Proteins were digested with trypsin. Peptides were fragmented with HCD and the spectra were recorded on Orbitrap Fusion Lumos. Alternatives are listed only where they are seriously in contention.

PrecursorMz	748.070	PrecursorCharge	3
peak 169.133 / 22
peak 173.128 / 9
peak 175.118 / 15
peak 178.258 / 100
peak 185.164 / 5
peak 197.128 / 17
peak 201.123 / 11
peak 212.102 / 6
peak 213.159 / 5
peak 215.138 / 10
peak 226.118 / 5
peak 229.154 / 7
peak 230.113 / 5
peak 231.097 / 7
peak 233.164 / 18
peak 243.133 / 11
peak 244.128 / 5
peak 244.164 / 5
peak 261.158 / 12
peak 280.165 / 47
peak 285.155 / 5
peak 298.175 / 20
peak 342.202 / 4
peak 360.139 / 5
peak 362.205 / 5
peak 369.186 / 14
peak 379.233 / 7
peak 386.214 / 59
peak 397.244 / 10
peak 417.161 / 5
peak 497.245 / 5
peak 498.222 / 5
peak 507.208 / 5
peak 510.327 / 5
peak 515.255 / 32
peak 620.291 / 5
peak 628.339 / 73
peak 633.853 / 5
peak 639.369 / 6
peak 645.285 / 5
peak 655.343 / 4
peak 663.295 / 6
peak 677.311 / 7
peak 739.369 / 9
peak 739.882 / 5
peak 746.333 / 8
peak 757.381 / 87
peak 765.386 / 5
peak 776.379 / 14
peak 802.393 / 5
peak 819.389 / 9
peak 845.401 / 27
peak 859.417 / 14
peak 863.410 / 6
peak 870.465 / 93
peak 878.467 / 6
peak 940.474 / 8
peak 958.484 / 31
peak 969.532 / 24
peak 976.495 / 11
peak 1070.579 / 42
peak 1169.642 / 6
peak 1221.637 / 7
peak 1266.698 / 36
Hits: {"IFTEEGVSIPVTVIEIEPNR": "99%"}
Modifications: none | Theoretical neutral mass: 2241.1893 Da | Intensity explained: 80% | Cleavages seen: 16 of 19 | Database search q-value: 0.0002 | Neutral mass: 2241.188 Da
Annotated peaks: 175.118 y(1), 386.214 y(3), 515.255 y(4), 628.339 y(5), 757.381 y(6), 870.465 y(7), 969.532 y(8), 1070.579 y(9), 1169.642 y(10), 1266.698 y(11), 633.853 y(11)²⁺, 261.158 b(2), 362.205 b(3), 620.291 b(5), 677.311 b(6), 776.379 b(7), 863.410 b(8), 976.495 b(9), 369.186 y(3)-NH3, 497.245 y(4)-H2O, 739.369 y(6)-H2O, 845.401 b(8)-H2O, 958.484 b(9)-H2O, 233.164 a(2), 169.133 int. PV-CO, 173.128 int. SI-CO, 185.164 int. VI-CO, 197.128 int. PV, 201.123 int. SI, 212.102 int. PN, 213.159 int. VI, 215.138 int. IE-CO, 226.118 int. GVS-H2O, 231.097 int. TE, 243.133 int. IE, 244.128 int. GVS, 280.165 int. SIP-H2O, 298.175 int. SIP, 342.202 int. VIE, 360.139 int. TEE, 397.244 int. VSIP, 417.161 int. TEEG, 507.208 int. FTEE, 510.327 int. PVTVI, 639.369 int. PVTVIE